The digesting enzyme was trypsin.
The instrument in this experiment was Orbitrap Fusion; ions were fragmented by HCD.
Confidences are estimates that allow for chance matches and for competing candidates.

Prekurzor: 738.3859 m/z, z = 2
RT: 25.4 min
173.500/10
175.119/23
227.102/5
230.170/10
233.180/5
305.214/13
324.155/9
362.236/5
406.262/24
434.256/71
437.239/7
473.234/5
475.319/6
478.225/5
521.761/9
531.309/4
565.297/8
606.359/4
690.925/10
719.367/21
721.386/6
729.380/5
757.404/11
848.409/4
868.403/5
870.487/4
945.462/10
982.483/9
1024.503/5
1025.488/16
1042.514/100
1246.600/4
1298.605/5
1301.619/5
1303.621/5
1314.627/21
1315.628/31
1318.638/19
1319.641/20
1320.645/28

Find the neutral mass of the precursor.
1474.757 Da, found by subtracting 1.00728 from the m/z and multiplying the difference by 2.

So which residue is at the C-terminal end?
R, arginine.

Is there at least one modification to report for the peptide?
Yes, it has a TMTpro tag on the N-terminus.

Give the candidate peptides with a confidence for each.
[TMTpro]-EPPELQSSER - 0.99

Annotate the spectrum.
175.119 is y1, 227.102 is internal PE, 305.214 is intact tag, 324.155 is internal PPE, 406.262 is a1, 434.256 is b1, 437.239 is internal PPEL, 473.234 is y8++, 478.225 is y4, 521.761 is y9++, 531.309 is b2, 565.297 is internal PPELQ, 719.367 is y6, 729.380 is prec-H2O++, 757.404 is b4, 848.409 is y7, 870.487 is b5, 945.462 is y8, 1024.503 is y9-H2O, 1025.488 is y9-NH3, 1042.514 is y9